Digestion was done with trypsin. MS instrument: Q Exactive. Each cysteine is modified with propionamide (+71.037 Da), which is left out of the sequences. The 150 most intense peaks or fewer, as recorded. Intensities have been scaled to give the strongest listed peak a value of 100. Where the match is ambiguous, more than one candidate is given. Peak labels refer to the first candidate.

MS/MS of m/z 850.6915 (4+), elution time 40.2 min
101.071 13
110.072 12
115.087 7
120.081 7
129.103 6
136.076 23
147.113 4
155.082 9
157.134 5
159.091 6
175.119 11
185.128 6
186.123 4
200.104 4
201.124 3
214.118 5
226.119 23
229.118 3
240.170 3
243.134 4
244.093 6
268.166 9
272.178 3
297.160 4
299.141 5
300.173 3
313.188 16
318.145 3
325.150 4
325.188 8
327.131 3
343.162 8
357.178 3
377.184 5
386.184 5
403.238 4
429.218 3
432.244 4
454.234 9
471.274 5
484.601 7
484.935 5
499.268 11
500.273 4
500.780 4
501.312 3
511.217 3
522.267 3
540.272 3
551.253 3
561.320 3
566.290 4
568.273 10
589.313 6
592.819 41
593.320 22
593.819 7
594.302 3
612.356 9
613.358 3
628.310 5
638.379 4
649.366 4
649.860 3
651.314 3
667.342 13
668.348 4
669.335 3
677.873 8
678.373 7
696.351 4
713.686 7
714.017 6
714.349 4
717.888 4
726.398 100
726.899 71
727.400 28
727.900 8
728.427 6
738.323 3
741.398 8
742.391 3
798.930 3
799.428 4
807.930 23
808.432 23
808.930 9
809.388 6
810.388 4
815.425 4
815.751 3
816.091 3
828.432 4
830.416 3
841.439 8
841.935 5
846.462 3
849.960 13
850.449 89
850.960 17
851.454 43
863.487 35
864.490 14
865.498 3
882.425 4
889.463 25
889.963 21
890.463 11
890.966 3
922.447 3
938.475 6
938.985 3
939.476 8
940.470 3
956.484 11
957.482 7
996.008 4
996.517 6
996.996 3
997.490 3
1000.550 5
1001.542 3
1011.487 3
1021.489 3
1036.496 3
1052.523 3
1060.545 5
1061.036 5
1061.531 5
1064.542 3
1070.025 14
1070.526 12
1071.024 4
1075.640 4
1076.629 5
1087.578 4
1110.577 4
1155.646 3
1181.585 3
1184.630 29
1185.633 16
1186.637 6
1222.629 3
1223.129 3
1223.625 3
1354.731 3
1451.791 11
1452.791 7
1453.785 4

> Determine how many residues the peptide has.
30 residues long.

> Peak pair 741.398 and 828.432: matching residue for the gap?
Gap 87.034: serine (S), residue mass 87.032.

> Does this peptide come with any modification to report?
The answer is no.

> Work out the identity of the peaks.
175.119 -> y1; 501.312 -> y5; 638.379 -> y6; 863.487 -> y8; 432.244 -> y8++; 1000.550 -> y9; 1087.578 -> y10; 1184.630 -> y11; 592.819 -> y11++; 649.366 -> y12++; 1354.731 -> y13; 677.873 -> y13++; 1451.791 -> y14; 726.398 -> y14++; 484.601 -> y14+++; 807.930 -> y15++; 889.463 -> y16++; 996.008 -> y18++; 1060.545 -> y19++; 1222.629 -> y22++; 815.425 -> y22+++; 185.128 -> b2; 313.188 -> b3; 499.268 -> b4; 612.356 -> b5; 741.398 -> b6; 828.432 -> b7; 956.484 -> b8; 1181.585 -> b10; 846.462 -> y8-NH3; 717.888 -> y14-NH3++; 798.930 -> y15-H2O++; 799.428 -> y15-NH3++; 938.475 -> b8-H2O; 157.134 -> a2; 471.274 -> a4; 155.082 -> int PG; 186.123 -> int NV-CO; 200.104 -> int AQ; 201.124 -> int VE-CO; 214.118 -> int NV; 226.119 -> int QP; 229.118 -> int VE; 243.134 -> int LE; 244.093 -> int EN; 268.166 -> int PGL; 272.178 -> int WL-CO; 300.173 -> int WL; 318.145 -> int YPG; 325.150 -> int VEN-H2O; 325.188 -> int PQV; 343.162 -> int VEN; 357.178 -> int QVE; 377.184 -> int NVY; 386.184 -> int AQW; 454.234 -> int PQVE; 568.273 -> int PQVEN; 589.313 -> int PGLPSH; 667.342 -> int PQVENV; 101.071 -> immonium Q; 110.072 -> immonium H; 136.076 -> immonium Y; 159.091 -> immonium W; 484.935 -> y14+++ isotope; 500.273 -> b4 isotope; 593.320 -> y11++ isotope; 593.819 -> y11++ 2nd isotope; 613.358 -> b5 isotope; 668.348 -> int PQVENV isotope; 678.373 -> y13++ isotope; 726.899 -> y14++ isotope; 727.400 -> y14++ 2nd isotope; 727.900 -> y14++ 3rd isotope; 808.432 -> y15++ isotope; 808.930 -> y15++ 2nd isotope; 864.490 -> y8 isotope; 865.498 -> y8 2nd isotope; 889.963 -> y16++ isotope; 890.463 -> y16++ 2nd isotope; 890.966 -> y16++ 3rd isotope; 939.476 -> b8-H2O isotope; 957.482 -> b8 isotope; 996.517 -> y18++ isotope; 1185.633 -> y11 isotope; 1186.637 -> y11 2nd isotope; 1223.129 -> y22++ isotope; 1223.625 -> y22++ 2nd isotope; 1452.791 -> y14 isotope; 1453.785 -> y14 2nd isotope

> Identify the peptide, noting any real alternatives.
#1 IAQWLESQPQVENVYYPGLPSHPQHALAAR (prob. 0.99)

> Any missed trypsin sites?
There are none.

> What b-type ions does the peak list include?
b2, b3, b4, b5, b6, b7, b8 and b10.

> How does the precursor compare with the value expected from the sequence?
m/z (calc) = 850.6863; error = +6.1 ppm.

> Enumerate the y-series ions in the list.
y1, y5, y6, y8, y9, y10, y11, y12, y13, y14, y15, y16, y18, y19 and y22.